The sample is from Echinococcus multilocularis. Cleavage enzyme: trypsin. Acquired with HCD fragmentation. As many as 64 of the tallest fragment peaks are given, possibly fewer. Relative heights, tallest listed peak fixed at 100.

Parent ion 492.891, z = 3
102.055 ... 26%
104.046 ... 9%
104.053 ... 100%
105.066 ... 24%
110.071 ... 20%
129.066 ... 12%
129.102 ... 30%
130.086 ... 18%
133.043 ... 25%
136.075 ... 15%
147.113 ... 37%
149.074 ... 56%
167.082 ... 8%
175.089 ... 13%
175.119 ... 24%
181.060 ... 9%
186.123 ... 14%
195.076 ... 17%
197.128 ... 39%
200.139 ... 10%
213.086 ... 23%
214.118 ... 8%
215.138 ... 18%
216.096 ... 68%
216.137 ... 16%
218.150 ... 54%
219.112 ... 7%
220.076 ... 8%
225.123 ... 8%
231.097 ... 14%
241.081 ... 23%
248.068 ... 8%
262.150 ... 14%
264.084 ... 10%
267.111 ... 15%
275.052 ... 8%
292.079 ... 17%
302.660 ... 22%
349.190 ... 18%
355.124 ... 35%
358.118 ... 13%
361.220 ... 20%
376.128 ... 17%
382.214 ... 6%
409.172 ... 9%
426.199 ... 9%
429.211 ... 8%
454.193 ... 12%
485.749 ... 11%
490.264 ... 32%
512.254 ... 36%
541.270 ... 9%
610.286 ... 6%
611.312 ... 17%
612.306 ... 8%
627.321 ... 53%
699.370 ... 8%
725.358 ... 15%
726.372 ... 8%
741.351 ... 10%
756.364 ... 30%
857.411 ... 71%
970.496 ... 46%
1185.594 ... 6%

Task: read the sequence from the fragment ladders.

The precursor's neutral mass is 1475.651 Da, given m/z 492.891 and charge 3+.

y ladder as read from the C-terminus, with water plus a proton (19.018) as the base:
y1 175.119: +156.101 = R
y2 262.150: +87.031 = S
y3 361.220: +99.070 = V
y4 490.264: +129.044 = E
y5 627.321: +137.057 = H
y6 756.364: +129.043 = E
y7 857.411: +101.047 = T
y8 970.496: +113.085 = L/I
y10 1185.594: +215.098 = a gap that fits N + T, or Q + S (order open)
Difference between MH+ and the last y ion: 291.06 = a gap that fits C(+57.02) + M (order open)

Reading, N- to C-terminus: {291.06}{215.098}LTEHEVSR (unresolved stretches are given as masses). Any L could be I.

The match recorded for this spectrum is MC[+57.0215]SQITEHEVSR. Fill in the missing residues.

MC[+57.0215] weighs 291.071, for the gap of 291.06.
SQ weighs 215.091, for the gap of 215.098.
Whole peptide: calculated 1475.650 Da, measured 1475.651.

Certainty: confident
Fragment assignments: y1 at 175.119; y2 at 262.150; y3 at 361.220; y4 at 490.264; y5 at 627.321; y6 at 756.364; y7 at 857.411; y7++ at 429.211; y8 at 970.496; y8++ at 485.749; y10 at 1185.594; b2 at 292.079; y9-NH3++ at 541.270; a2 at 264.084; C[+57.0215]SQ-H2O internal at 358.118; C[+57.0215]SQ internal at 376.128; imm. E at 102.055; imm. M at 104.053; imm. H at 110.071; imm. C(cam) at 133.043